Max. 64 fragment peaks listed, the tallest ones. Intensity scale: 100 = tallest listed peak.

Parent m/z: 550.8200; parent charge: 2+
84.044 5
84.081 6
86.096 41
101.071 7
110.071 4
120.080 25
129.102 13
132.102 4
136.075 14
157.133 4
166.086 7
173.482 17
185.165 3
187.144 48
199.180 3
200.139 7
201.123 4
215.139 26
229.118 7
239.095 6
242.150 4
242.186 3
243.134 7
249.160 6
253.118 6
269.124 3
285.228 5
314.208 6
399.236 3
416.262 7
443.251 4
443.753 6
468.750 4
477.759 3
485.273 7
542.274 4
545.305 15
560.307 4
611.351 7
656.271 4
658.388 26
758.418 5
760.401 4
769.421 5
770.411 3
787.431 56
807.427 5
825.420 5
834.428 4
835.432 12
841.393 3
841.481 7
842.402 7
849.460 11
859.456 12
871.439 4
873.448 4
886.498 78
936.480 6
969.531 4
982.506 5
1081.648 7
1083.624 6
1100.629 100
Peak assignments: 132.10 is y1, 416.26 is y3, 545.31 is y4, 658.39 is y5, 787.43 is y6, 886.50 is y7, 443.75 is y7++, 215.14 is b2, 314.21 is b3, 443.25 is b4, 841.48 is b7, 969.53 is b8, 485.27 is b8++, 242.15 is y2-H2O, 243.13 is y2-NH3, 399.24 is y3-NH3, 769.42 is y6-H2O, 770.41 is y6-NH3, 187.14 is a2, 1100.63 is p, 201.12 is int. VE-CO, 229.12 is int. VE, 84.04 is E-H2O immonium, 86.10 is L/I immonium, 101.07 is Q immonium
Call: TLVELERQL (prob. 99%)
Monoisotopic mass: 1099.6237 Da | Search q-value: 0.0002 | Protein: Centrosomal protein of 290 kDa (CEP290, O15078) | Location: 902-910 | Neutral mass: 1099.625 Da | Order not shown by the fragments: T1-L2

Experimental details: The sample is from Homo sapiens. Sample conditions: run type: fraction series; strain: SK-N-MC expressing HLA-A*02:01; material: cells; health: Ewing sarcoma; treatment: untreated; extract: HLA class I peptides (bb7.2 immunoprecipitation); fraction: 4. Protease treatment was omitted before the peptides were measured. Analysis was carried out on Orbitrap Fusion.